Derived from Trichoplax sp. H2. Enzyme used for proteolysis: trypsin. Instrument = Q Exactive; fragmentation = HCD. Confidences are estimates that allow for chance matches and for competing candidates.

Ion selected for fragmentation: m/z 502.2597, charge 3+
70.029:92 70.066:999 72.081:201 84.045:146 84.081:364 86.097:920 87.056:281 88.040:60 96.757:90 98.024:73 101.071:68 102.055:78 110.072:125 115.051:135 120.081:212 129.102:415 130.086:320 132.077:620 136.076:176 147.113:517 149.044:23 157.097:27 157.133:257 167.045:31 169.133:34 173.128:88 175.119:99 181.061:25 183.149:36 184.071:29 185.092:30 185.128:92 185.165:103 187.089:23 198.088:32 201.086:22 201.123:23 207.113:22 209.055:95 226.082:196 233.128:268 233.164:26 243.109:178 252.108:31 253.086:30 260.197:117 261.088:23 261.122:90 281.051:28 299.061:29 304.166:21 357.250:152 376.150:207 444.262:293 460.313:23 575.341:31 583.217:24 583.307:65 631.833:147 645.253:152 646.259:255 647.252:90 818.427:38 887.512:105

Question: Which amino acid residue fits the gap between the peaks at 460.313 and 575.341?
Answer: A difference of 115.028 is observed; it matches aspartate (D), residue mass 115.027.

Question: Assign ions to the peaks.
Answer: imm(P) (70.066), imm(Q-NH3) (84.045), imm(K-NH3) (84.081), imm(L/I) (86.097), a1 (87.056), imm(D) (88.040), imm(Q) (101.071), y1-H2O (129.102), y1-NH3 (130.086), imm(Y) (136.076), y1 (147.113), int. PS-CO (157.097), int. SI-CO (173.128), int. PS (185.092), int. SI (201.123), b2-NH3 (226.082), int. PY-CO (233.128), b2 (243.109), y2 (260.197), int. PY (261.122), int. PYD (376.150), y8++ (444.262), y4 (460.313), y5 (575.341), y10++ (583.307), y11++ (631.833), y8 (887.512)

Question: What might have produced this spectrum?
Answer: NQPYDPSKDSILK (secure)

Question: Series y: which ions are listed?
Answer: y1, y2, y4, y5, y8, y10 and y11.

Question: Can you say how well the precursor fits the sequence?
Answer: A theoretical m/z of 502.2596 puts the error at +0.2 ppm.